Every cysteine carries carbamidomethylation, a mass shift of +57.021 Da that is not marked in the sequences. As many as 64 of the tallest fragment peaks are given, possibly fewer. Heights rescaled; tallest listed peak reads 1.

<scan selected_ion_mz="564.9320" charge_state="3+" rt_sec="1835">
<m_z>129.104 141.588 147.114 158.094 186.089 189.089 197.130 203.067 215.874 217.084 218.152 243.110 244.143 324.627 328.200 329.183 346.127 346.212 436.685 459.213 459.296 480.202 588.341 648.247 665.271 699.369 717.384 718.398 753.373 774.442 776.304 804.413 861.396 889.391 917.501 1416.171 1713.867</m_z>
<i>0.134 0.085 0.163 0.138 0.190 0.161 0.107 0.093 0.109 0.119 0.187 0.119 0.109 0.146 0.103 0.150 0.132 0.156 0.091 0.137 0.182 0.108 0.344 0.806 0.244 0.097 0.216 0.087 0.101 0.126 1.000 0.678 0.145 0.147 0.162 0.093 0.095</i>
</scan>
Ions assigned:
* 147.114 = y1 +K
* 218.152 = y2 +A
* 346.212 = y3 +Q
* 459.296 = y4 +L
* 588.341 = y5 +E
* 717.384 = y6 +E
* 804.413 = y7 +S
* 917.501 = y8 +L
* 244.143 = b2 +SR
* 648.247 = b5 +ECD
* 324.627 = b5++
* 776.304 = b6 +Q
* 889.391 = b7 +L
* 129.104 = y1-H2O
* 328.200 = y3-H2O
* 329.183 = y3-NH3
* 699.369 = y6-H2O
* 436.685 = b7-NH3++
* 480.202 = b8-NH3++
* 861.396 = a7
* 189.089 = internal SE-CO
* 217.084 = internal SE
* 346.127 = internal SEE
* 459.213 = internal LSEE
Best hit: SRECDQLSEELQAK [confident, 99%]
Elemental formula: C67H113N21O28S | Calculated mass: 1691.7785 Da | Precursor mass error: -2.5 ppm | Matched intensity: 78% | Backbone bonds with an ion: 10 of 13 | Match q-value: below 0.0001 | Organism: Trichoplusia ni | Order not fixed by the main ion series: S1-R2, E3-D5

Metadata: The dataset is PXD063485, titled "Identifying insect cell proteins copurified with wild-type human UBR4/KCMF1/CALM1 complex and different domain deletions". The material is from Trichoplusia ni. Conditions of this sample: strain: High Five cells; material: purified recombinant human UBR4/KCMF1/CALM1 complex with copurified insect proteins; extract: HisTrap affinity and size-exclusion purification. Peptides were generated by digestion with trypsin. Setup: Orbitrap Exploris 480, HCD.